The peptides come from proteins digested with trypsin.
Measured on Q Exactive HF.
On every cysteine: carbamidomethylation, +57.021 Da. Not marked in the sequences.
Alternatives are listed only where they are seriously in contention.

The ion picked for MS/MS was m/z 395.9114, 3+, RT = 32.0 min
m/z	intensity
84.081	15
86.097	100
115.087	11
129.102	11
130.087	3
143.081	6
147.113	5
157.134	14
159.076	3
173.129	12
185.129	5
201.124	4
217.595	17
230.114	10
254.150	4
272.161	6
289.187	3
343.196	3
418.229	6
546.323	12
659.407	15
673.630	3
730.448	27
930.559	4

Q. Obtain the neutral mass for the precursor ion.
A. By the relation M = (m/z − 1.00728) × 3, M is 1184.712 Da.

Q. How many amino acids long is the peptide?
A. It has 12 residues.

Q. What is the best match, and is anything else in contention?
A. {"IAASLALKEAAK": "99%"}

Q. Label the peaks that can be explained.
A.
K-NH3 immonium: 84.08
L/I immonium: 86.10
int. AA-CO: 115.09
y1-H2O: 129.10
y1-NH3: 130.09
int. AA: 143.08
y1: 147.11
a2: 157.13
int. AS: 159.08
b2: 185.13
y2-NH3: 201.12
int. AAS: 230.11
y3-NH3: 272.16
y3: 289.19
b4: 343.20
y4: 418.23
y5: 546.32
y6: 659.41
y7: 730.45
y9: 930.56

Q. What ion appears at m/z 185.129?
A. m/z 185.129 is identified as b2, representing the first 2 residues (IA), charge 1+.

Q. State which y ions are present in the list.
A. y1, y3, y4, y5, y6, y7 and y9.

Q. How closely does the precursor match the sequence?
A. The calculated m/z equals 395.9116; accordingly, the error equals -0.4 ppm.

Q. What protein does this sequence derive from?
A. Elongation factor G (fusA, Q8DVV4), residues 582 to 593.